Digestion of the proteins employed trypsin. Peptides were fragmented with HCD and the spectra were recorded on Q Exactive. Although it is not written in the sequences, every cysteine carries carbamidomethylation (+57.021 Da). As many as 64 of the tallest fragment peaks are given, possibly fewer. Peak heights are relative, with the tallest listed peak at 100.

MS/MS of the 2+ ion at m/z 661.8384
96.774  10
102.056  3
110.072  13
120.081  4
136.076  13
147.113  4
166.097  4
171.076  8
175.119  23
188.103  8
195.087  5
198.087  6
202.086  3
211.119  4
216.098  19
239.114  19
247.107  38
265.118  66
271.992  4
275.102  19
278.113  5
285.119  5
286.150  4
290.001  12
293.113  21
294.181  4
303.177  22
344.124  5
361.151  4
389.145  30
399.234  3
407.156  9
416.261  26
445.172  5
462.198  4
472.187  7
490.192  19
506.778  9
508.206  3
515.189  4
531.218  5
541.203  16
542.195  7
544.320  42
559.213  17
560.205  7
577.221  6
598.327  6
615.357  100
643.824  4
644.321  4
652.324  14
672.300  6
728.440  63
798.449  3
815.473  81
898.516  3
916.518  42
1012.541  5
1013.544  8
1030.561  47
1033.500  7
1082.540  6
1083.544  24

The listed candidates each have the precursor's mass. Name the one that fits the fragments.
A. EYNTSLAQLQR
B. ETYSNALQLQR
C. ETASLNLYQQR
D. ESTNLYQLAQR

The answer is A, EYNTSLAQLQR.

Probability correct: 99%
Explained peaks: 175.119: y1, 303.177: y2, 416.261: y3, 544.320: y4, 615.357: y5, 728.440: y6, 815.473: y7, 916.518: y8, 1030.561: y9, 293.113: b2, 407.156: b3, 508.206: b4, 286.150: y2-NH3, 399.234: y3-NH3, 598.327: y5-NH3, 798.449: y7-NH3, 898.516: y8-H2O, 1013.544: y9-NH3, 506.778: y9-H2O++, 275.102: b2-H2O, 389.145: b3-H2O, 490.192: b4-H2O, 577.221: b5-H2O, 102.056: a1, 265.118: a2, 188.103: internal NT-CO, 198.087: internal NT-H2O, 216.098: internal NT, 278.113: internal YN, 136.076: imm(Y)